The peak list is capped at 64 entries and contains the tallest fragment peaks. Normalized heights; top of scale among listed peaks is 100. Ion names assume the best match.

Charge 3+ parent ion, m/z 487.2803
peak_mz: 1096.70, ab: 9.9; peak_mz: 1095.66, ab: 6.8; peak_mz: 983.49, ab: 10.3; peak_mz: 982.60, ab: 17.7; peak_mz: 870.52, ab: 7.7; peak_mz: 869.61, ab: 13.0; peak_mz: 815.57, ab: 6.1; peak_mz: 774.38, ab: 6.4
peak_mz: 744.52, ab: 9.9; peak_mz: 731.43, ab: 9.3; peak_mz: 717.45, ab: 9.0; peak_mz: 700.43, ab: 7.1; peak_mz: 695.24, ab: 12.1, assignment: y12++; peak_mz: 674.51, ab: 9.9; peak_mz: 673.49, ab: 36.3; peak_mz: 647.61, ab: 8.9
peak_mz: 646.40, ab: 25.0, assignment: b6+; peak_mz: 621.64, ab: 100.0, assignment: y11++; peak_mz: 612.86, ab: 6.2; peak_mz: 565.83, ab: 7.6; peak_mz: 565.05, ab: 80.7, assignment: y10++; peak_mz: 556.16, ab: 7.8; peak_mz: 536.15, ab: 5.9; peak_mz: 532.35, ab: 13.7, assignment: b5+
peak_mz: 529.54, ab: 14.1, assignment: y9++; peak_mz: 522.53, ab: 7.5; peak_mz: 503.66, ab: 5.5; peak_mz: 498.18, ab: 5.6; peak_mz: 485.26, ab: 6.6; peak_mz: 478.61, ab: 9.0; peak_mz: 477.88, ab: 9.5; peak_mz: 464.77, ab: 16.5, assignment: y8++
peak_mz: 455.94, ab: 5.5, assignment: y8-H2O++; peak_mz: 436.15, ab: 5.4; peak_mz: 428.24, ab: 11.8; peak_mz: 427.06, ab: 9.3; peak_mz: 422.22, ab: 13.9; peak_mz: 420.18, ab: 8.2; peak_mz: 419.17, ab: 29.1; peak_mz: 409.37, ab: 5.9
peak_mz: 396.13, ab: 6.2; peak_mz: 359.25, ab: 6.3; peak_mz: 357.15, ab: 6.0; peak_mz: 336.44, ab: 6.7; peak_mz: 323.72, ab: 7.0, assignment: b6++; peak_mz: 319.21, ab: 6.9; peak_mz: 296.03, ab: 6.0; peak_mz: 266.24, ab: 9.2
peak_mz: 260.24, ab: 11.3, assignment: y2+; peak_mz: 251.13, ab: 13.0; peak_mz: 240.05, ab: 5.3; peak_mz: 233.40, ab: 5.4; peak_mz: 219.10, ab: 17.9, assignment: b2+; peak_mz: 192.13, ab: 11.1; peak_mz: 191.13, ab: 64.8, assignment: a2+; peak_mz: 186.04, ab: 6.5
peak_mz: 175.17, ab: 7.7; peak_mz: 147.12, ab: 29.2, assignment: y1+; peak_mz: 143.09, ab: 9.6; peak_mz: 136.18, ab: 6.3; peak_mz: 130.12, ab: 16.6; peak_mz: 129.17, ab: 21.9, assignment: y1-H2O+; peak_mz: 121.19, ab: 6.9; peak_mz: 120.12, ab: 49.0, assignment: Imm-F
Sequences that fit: {"AFIAENRPTSLLK": "confident"}
PTMs: none
Calculated mass: 1458.8195 Da
Bonds covered: 8 of 12
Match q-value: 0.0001
Observed mass: 1458.819 Da

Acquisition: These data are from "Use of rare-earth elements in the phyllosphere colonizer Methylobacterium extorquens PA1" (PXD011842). The sample material stems from Methylorubrum extorquens PA1. Protease used: trypsin. The measurements used Orbitrap Fusion as the mass spectrometer and HCD for fragmentation. The fragment scans are low resolution (about ±0.5 m/z).